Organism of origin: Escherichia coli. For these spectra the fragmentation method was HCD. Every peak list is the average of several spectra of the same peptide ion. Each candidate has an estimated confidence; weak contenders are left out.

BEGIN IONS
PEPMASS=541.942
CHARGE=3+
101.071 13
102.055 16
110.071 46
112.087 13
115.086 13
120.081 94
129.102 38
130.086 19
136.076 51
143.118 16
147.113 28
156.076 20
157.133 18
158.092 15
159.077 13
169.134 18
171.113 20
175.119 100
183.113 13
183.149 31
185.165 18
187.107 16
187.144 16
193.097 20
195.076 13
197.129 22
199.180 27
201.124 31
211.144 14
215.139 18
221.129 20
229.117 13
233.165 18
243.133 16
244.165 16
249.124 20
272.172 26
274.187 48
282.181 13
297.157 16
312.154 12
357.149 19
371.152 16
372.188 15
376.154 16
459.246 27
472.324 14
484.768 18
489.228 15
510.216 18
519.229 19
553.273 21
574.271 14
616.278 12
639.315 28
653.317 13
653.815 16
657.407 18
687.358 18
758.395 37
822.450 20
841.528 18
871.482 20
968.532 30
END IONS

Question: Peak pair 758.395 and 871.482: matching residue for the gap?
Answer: The peaks are 113.087 apart, matching leucine or isoleucine (L/I) with residue mass 113.084.

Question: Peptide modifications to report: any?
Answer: Yes, specifically cyclisation to pyroglutamate on E1.

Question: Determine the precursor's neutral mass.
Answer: Subtract 1.00728 from the m/z and multiply the result by 3: 1622.804 Da.

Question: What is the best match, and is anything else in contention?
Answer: E[Glu->pyro-Glu]TSAADVPLAIDHFR
Chance of being right: 99%

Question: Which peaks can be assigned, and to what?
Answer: imm(H) = 110.071, imm(R-NH3) = 112.087, imm(F) = 120.081, y1-NH3 = 158.092, y1 = 175.119, b2-H2O = 195.076, int. PLA = 282.181, int. DVP = 312.154, b4 = 371.152, y3 = 459.246, y8²⁺ = 484.768, y4 = 574.271, y5 = 687.358, y6 = 758.395, y7 = 871.482, y8 = 968.532